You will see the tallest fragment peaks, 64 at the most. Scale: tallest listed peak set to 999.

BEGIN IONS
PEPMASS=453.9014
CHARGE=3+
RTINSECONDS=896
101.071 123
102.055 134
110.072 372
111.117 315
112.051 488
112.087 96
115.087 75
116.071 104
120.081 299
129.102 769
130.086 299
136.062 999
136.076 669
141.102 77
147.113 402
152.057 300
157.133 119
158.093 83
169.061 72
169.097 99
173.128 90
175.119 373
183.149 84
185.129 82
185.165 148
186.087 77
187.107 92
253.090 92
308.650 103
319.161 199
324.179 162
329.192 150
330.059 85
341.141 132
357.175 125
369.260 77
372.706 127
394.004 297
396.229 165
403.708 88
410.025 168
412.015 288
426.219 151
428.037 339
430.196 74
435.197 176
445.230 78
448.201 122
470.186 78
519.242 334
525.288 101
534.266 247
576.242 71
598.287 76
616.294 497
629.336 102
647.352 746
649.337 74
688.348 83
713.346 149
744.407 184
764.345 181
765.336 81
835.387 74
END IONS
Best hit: LVRYDPPAEGDK (confident)
Modifications: none
Monoisotopic mass: 1358.6830 Da
Mass error: -0.5 ppm
Explained intensity: 46%
Source protein: propionyl-CoA carboxylase (CCNA_02261, A0A0H3CA85)
Taxon: Caulobacter vibrioides
Precursor neutral mass: 1358.682 Da
Order not fixed by the main ion series: L1-R3, Y4-D5, G10-D11
Peak assignments: 102.055 = imm. E, 112.087 = imm. R-NH3, 129.102 = y1-H2O, 130.086 = y1-NH3, 136.076 = imm. Y, 147.113 = y1, 185.165 = a2, 308.650 = y6(2+), 319.161 = y3, 324.179 = b5(2+), 357.175 = y7(2+), 369.260 = b3, 372.706 = b6(2+), 430.196 = y4-H2O, 435.197 = int. RYD, 448.201 = y4, 470.186 = int. PAEGD, 519.242 = y5, 534.266 = int. VRYD, 598.287 = y6-H2O, 616.294 = y6, 629.336 = b5-H2O, 647.352 = b5, 713.346 = y7, 744.407 = b6

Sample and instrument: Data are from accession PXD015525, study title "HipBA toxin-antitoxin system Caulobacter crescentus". Sampled organism(s): Caulobacter vibrioides NA1000. Recorded for this sample: strain: NA1000; material: cells; genotype: wild type; time: exponential phase; medium: PYE; extract: SCX fraction, IMAC phosphopeptide enrichment. The digestion used trypsin. The measurements used Q Exactive as the mass spectrometer and HCD for fragmentation.